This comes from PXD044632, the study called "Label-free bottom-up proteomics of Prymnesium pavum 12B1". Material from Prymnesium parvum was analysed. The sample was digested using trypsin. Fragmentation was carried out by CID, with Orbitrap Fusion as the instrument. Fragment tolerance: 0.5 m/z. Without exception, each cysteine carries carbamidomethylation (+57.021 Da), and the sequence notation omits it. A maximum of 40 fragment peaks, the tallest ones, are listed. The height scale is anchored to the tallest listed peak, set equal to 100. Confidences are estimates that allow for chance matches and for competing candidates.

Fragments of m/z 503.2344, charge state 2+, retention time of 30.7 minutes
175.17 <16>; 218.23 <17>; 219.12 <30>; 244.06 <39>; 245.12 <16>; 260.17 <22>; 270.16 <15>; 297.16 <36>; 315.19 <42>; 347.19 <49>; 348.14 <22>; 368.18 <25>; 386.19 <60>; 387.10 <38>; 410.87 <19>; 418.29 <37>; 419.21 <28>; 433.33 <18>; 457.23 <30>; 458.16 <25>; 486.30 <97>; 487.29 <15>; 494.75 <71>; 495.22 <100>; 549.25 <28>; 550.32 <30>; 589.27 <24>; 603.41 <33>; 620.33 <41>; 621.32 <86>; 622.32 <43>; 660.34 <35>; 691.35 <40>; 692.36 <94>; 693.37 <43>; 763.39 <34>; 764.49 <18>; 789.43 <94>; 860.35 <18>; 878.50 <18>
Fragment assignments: 218.23 is y2 +AK | 347.19 is y3 +E | 418.29 is y4 +A | 549.25 is y5 +M | 620.33 is y6 +A | 691.35 is y7 +A | 244.06 is b3 +GDA | 315.19 is b4 +A | 386.19 is b5 +A | 457.23 is b6 +A | 297.16 is b4-H2O | 368.18 is b5-H2O
Best candidate: GDAAAAMAEAK
Assignment confidence: near certain, 99%
Not ruled out: none
Modified residues: none | Formula: C40H68N12O16S | Monoisotopic mass: 1004.4597 Da | Error: -5.4 ppm | Bond coverage: 7 of 10 | From protein: Alanine--tRNA ligase (AB1Y20_018732, A0AB34JSZ8) | Protein positions: 935-945 | Taxon: Prymnesium parvum